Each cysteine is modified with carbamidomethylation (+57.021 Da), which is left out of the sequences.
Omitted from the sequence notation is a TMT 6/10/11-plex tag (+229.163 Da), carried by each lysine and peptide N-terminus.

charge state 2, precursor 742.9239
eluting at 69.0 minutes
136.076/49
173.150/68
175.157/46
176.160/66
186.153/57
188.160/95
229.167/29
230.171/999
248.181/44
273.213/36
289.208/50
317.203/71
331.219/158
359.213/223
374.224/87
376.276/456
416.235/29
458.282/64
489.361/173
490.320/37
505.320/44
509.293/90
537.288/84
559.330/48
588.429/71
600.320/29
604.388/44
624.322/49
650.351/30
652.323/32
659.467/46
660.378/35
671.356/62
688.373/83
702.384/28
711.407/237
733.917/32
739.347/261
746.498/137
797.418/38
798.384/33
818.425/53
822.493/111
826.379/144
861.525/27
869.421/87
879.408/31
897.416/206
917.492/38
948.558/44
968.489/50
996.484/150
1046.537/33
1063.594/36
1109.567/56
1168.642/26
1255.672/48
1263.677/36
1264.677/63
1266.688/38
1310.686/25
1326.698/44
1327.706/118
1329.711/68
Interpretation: SGYSDSAVLK
Match confidence: 99%
Other possibilities: none close
Modifications: only the fixed ones | Chemical formula: C60[13C]8H111N13[15N]2O21 | Theoretical neutral mass: 1483.8288 Da | Matched intensity: 60% | Cleavages seen: 9 of 9 | Measured neutral mass: 1483.833 Da
Ions assigned:
376.276 → y1
489.361 → y2
588.429 → y3
659.467 → y4
746.498 → y5
861.525 → y6
948.558 → y7
1168.642 → y9
317.203 → b1
374.224 → b2
537.288 → b3
624.322 → b4
739.347 → b5
826.379 → b6
897.416 → b7
996.484 → b8
1109.567 → b9
879.408 → b7-H2O
289.208 → a1
509.293 → a3
798.384 → a6
869.421 → a7
968.489 → a8
733.917 → precursor-H2O++
136.076 → imm. Y
230.171 → cleaved tag

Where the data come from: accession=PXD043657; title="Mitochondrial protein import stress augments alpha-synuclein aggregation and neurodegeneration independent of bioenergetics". The sample material stems from Mus musculus. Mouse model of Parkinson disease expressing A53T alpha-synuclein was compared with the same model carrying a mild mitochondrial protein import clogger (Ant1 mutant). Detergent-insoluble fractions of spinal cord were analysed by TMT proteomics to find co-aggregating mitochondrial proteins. Conditions of this sample: material: spinal cord, Triton X-100 insoluble fraction; extract: 0.5% Triton X-100 insoluble fraction. Digestion: trypsin. The spectra were recorded on Orbitrap Fusion Lumos.